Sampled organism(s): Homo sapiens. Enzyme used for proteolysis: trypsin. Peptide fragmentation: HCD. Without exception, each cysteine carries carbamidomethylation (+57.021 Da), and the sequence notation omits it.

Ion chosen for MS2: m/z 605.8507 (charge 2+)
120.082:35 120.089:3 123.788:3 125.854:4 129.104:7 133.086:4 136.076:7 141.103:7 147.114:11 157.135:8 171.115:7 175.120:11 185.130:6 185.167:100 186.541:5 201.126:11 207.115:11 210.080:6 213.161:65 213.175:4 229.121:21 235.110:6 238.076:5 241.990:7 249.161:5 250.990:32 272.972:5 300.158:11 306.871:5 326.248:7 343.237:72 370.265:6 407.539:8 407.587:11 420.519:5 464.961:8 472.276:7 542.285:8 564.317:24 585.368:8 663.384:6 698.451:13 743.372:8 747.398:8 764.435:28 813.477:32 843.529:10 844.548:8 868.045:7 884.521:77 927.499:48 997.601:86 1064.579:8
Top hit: [+43.0058]-LGLADLLEPVK
Probability correct: 0.90
Mods: carbamylation on the N-terminus; Matched intensity: 35%; Bond coverage: 8 of 10; Source protein: U3 small nucleolar RNA-associated protein 14 homolog C (UTP14C, Q5TAP6); Organism: Homo sapiens; Neutral mass: 1209.687 Da; Residues the ladder does not order: L1-G2, P9-V10
Interpreted peaks: 997.601: y(9), 884.521: y(8), 343.237: y(3), 813.477: y(7), 698.451: y(6), 147.114: y(1), 300.158: internal LAD, 585.368: y(5), 472.276: y(4), 129.104: a(1)
Probably co-isolated: LGIYTVLFER [z=2] - 171.115: b(2), 175.120: y(1), 564.317: y(4), 663.384: y(5), 764.435: y(6), 927.499: y(7)